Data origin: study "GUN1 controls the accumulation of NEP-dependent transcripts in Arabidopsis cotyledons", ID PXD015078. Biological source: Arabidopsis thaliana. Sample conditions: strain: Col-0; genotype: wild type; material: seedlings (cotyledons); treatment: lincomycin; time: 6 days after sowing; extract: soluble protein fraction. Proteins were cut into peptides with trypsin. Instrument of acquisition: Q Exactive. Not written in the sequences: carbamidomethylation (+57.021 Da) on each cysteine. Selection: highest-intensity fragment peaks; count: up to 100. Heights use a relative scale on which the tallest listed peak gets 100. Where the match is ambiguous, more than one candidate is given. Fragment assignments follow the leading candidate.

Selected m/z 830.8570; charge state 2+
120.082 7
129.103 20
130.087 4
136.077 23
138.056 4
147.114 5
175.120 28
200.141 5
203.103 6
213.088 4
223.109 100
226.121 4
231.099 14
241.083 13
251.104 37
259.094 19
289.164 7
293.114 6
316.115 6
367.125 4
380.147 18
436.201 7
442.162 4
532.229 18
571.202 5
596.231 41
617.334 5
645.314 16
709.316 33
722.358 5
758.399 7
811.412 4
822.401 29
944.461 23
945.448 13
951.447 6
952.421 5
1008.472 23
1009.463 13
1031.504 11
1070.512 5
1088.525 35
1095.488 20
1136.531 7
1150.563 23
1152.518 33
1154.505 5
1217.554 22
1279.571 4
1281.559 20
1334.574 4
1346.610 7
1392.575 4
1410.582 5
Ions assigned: 175.120 -> y1+; 289.164 -> y2+; 436.201 -> y3+; 596.231 -> y4+; 709.316 -> y5+; 822.401 -> y6+; 951.447 -> y7+; 1008.472 -> y8+; 1095.488 -> y9+; 1152.518 -> y10+; 1281.559 -> y11+; 251.104 -> b2+; 380.147 -> b3+; 532.229 -> y4-CH4SO+; 645.314 -> y5-CH4SO+; 758.399 -> y6-CH4SO+; 944.461 -> y8-CH4SO+; 1031.504 -> y9-CH4SO+; 1088.525 -> y10-CH4SO+; 1346.610 -> y12-CH4SO+; 223.109 -> a2+; 231.099 -> internal EE-CO; 241.083 -> internal EE-H2O; 259.094 -> internal EE; 293.114 -> internal YE; 316.115 -> internal EEG; 136.077 -> imm Y
Candidate peptides:
#1 SYEEGSGELLCM[+15.9949]NR - 99%
PTMs: oxidation on M12
Error: +7.6 ppm
Share of listed intensity explained: 75%
Cleavages seen: 12 of 13
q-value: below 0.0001
Stretches of unproven order: S1-Y2